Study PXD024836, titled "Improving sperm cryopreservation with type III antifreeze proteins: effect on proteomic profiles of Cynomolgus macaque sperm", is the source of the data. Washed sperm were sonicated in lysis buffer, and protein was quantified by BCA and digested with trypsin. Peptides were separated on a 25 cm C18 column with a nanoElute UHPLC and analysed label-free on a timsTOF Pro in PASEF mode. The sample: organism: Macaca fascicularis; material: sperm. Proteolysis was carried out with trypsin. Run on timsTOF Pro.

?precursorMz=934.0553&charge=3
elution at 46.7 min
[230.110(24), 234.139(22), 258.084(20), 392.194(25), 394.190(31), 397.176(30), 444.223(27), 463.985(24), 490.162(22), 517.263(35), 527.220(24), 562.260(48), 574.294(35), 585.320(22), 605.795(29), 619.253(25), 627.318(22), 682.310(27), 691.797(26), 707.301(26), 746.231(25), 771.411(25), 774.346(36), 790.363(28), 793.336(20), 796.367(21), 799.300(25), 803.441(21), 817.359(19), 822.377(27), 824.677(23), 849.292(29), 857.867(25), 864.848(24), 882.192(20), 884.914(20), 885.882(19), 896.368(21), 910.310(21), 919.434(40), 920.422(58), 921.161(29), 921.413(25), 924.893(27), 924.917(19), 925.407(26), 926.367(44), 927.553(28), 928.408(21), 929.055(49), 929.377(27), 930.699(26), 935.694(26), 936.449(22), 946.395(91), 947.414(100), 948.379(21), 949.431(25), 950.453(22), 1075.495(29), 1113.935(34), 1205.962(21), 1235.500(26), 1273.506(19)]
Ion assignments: [(234.139, "y2+"), (444.223, "y8++"), (574.294, "b6+"), (691.797, "y12++"), (774.346, "y7+"), (948.379, "b17-H2O++"), (1075.495, "y10+"), (1113.935, "y19++"), (1205.962, "b21++"), (1235.500, "y11+")]
Candidate: GGSKPFPC[Carbamidomethyl]EEDDVFC[Carbamidomethyl]GMLHC[Carbamidomethyl]SGVSK
Assignment confidence: 90%
Modified residues: carbamidomethylation on C8, carbamidomethylation on C15 and carbamidomethylation on C20 | Theoretical neutral mass: 2799.1761 Da | Mass error: -11.4 ppm | Matched intensity: 15% | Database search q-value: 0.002 | Order not fixed by the main ion series: G1-F6, P7-V13, G16-M17, H19-S21, G22-V23, S24-K25